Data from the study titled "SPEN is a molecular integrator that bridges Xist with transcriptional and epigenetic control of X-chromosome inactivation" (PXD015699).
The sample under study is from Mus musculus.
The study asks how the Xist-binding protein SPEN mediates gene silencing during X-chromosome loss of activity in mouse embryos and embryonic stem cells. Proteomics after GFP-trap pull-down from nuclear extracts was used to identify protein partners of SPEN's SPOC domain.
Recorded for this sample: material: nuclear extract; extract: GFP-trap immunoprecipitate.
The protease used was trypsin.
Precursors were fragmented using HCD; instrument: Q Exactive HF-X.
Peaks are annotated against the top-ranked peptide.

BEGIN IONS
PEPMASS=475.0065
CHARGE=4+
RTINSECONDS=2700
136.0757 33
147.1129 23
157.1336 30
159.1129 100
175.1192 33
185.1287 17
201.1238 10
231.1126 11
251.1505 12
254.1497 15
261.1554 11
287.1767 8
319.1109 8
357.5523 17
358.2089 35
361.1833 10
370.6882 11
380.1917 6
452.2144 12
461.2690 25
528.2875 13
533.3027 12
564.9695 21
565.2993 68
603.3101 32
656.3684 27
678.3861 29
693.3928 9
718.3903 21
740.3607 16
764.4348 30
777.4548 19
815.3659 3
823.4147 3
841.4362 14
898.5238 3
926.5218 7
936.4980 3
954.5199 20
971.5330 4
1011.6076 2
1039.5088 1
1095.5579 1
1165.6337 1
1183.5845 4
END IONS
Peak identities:
  175.1192 y1 +R
  361.1833 y3 +GE
  603.3101 y5 +EI
  370.6882 y6++ +H
  1095.5579 y9 +QNL
  718.3903 y12++ +ALR
  528.2875 y13+++ +F
  159.1129 a2
  380.1917 int(LHE)
Peptide: SVQFALRQNLHEIGER [strong, 90%]
Mods: none | Share of listed intensity explained: 29% | Bond coverage: 7 of 15 | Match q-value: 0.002 | Protein match: Periphilin-1 (Pphln1, Q8K2H1) | Residues: 343-358